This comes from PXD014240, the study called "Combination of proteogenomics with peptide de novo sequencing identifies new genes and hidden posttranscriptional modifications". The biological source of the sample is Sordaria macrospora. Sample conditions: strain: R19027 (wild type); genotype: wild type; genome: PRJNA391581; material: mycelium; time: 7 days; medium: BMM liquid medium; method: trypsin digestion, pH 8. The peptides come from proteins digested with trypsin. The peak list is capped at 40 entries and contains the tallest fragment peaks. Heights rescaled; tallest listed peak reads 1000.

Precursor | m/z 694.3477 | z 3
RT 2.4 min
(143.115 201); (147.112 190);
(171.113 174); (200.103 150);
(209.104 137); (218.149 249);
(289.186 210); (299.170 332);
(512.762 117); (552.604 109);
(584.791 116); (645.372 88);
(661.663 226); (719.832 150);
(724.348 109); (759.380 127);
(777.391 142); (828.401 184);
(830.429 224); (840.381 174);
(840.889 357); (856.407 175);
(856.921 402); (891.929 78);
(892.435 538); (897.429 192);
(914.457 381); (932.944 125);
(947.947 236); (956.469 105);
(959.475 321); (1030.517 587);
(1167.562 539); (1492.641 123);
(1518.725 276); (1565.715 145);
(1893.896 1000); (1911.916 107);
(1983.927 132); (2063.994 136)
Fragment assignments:
147.112	y1
171.113	b2
200.103	internal AQ
209.104	internal HA
218.149	y2
289.186	y3
299.170	b3
759.380	y15^2
777.391	b9
830.429	y8
840.381	b17^2
856.407	y17^2
891.929	y18^2
897.429	b10-17
914.457	b10
959.475	y9
1030.517	y10
1167.562	y11
1565.715	b16
1893.896	y19-17
Ranked matches: {"VAQAGHAAAHHAEADQNLAAK": "confident"}
Mods: none
Bonds covered: 14 of 20
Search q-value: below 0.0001
Protein match: Protein kinase domain-containing protein (SMACR_00176, A0A8S9A4I5)
Location: 80-100
Precursor neutral mass: 2080.021 Da
Residues whose order the peaks leave open: V1-A2, G5-H6, A14-Q16